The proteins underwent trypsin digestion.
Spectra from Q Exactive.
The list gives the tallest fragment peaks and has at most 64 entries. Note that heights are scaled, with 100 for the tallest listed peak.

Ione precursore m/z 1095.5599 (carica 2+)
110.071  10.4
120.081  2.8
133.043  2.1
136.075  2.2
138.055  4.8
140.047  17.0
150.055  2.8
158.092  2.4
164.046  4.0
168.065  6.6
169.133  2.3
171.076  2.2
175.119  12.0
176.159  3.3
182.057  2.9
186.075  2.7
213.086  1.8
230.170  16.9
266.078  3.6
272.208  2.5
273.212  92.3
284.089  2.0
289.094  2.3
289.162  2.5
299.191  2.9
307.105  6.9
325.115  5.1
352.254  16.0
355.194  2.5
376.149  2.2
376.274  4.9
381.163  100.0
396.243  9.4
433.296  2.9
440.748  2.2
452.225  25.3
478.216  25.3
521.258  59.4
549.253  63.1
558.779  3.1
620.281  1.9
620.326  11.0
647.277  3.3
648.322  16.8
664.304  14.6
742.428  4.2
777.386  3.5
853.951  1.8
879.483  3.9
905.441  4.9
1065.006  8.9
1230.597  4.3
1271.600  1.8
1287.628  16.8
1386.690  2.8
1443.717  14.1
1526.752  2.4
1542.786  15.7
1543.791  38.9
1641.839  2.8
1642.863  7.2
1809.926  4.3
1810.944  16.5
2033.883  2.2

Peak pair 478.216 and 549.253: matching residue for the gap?
Here the gap is 71.037, a match for alanine (A) with its residue mass of 71.037.

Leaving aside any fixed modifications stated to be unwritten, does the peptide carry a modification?
Yes. Mods: a TMT 6/10/11-plex tag on the N-terminus and trioxidation on C1.

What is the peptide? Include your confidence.
(tmt)-C(triox)PAVVGVGPVEQLPDYNR
Match confidence: 90%
Lower-ranked matches: none found

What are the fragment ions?
175.119 y1 | 289.162 y2 | 452.225 y3 | 664.304 y5 | 777.386 y6 | 905.441 y7 | 1230.597 y10 | 1287.628 y11 | 1386.690 y12 | 1443.717 y13 | 1542.786 y14 | 1641.839 y15 | 1809.926 y17 | 381.163 b1 | 478.216 b2 | 549.253 b3 | 648.322 b4 | 158.092 y1-NH3 | 647.277 y5-NH3 | 521.258 a3 | 620.326 a4 | 213.086 internal-PD | 376.149 internal-PDY | 136.075 Imm-Y | 230.170 intact tag

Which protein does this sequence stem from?
Mitochondrial-processing peptidase subunit beta (NEMVEDRAFT_v1g168160, A7S9Y6), residues 458 to 475.

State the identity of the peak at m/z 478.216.
For m/z 478.216, the assignment is b2: the first 2 residues (CP), charge 1+.

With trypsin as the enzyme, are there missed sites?
None.